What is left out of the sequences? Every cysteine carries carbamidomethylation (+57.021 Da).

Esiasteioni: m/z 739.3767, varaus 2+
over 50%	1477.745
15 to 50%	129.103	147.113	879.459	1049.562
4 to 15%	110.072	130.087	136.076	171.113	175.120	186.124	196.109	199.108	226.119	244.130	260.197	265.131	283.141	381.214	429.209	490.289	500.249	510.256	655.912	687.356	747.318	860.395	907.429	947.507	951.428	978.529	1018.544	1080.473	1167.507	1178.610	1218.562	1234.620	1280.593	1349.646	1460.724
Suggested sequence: KDSEASEIQTELK
Reliability: probable, 90%
Close rivals: -
Modifications: none; Chemical formula: C61H104N16O26; Theoretical neutral mass: 1476.7308 Da; Share of listed intensity explained: 57%; Bonds covered: 9 of 12; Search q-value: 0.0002; Taxon: Trypanosoma brucei; Order not fixed by the main ion series: S3-E4, S6-E7, T10-E11
Peak assignments:
- 147.113: y1
- 260.197: y2
- 490.289: y4
- 947.507: y8
- 1018.544: y9
- 1234.620: y11
- 1349.646: y12
- 244.130: b2
- 747.318: b7
- 860.395: b8
- 1218.562: b11
- 129.103: y1-H2O
- 130.087: y1-NH3
- 226.119: b2-H2O
- 1477.745: precursor

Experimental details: The sample is from Trypanosoma brucei. The sample: material: cells; time: bloodstream form. The protease here was trypsin. The measurements were made on Q Exactive. Charge deconvolution was applied to those fragments whose charge was readable.